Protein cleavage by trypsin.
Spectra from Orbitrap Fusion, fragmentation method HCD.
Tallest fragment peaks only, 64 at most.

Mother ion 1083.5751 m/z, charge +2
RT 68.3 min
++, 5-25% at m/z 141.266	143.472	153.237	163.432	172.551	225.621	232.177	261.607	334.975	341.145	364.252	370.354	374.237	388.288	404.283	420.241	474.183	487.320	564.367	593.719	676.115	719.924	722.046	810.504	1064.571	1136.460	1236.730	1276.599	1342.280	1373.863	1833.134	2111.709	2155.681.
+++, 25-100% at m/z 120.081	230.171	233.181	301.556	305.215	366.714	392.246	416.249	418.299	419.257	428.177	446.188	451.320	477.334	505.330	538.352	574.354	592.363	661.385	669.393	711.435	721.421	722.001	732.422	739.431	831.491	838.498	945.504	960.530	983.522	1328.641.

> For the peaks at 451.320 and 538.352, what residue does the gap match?
Spacing 87.032 -> serine (S), residue mass 87.032.

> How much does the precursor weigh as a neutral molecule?
Taking the proton mass 1.00728 off the m/z and then multiplying by 2 gives 2165.136 Da.

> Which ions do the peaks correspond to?
120.081 imm F, 305.215 intact tag, 364.252 a1, 392.246 b1, 451.320 y1, 477.334 a2, 487.320 b2-H2O, 505.330 b2, 538.352 y2, 564.367 a3, 574.354 b3-H2O, 592.363 b3, 669.393 y3, 711.435 a4, 721.421 b4-H2O, 739.431 b4, 810.504 a5, 838.498 b5, 945.504 y5, 1328.641 y9

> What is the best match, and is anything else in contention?
[+304.2071]-SLSFVPGNDFEMSK[+304.2071] (confidence 99%)